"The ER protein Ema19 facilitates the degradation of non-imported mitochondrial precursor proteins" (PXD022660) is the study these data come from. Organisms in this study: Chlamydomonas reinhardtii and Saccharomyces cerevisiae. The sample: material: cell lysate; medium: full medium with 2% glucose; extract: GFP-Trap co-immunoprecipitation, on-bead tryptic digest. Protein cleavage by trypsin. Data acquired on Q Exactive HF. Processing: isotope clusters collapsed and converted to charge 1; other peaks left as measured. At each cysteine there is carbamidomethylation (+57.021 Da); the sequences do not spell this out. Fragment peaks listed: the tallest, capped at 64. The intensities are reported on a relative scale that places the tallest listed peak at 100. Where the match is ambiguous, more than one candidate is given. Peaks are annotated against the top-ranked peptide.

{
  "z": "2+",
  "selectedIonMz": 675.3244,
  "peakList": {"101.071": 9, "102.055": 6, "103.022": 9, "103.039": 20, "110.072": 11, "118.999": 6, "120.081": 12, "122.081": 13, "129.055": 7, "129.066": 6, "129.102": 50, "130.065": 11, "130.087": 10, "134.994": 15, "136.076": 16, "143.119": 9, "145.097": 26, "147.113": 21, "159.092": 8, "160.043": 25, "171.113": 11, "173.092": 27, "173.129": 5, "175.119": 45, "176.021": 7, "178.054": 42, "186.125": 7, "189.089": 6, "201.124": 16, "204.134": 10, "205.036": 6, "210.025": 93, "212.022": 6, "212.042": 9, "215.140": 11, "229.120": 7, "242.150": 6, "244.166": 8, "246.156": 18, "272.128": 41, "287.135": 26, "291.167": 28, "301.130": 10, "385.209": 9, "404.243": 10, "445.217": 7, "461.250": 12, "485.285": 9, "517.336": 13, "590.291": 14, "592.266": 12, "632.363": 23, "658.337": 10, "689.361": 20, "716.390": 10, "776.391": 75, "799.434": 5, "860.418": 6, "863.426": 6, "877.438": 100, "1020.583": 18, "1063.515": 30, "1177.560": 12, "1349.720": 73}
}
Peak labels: 175.119 y1 +R, 246.156 y2 +A, 461.250 y4 +NT, 590.291 y5 +E, 689.361 y6 +V, 776.391 y7 +S, 877.438 y8 +T, 1063.515 y9 +W, 1177.560 y10 +N, 173.092 b2 +TA, 287.135 b3 +N, 860.418 y8-NH3, 145.097 a2, 102.055 imm E, 159.092 imm W
Best candidate: TANWTSVENTAR 99%
Mods: none | Chemical formula: C56H88N18O21 | Mass error: -2.1 ppm | Intensity explained: 35% | Bond coverage: 9 of 11 | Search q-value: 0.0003 | Species: Saccharomyces cerevisiae | Neutral mass: 1348.634 Da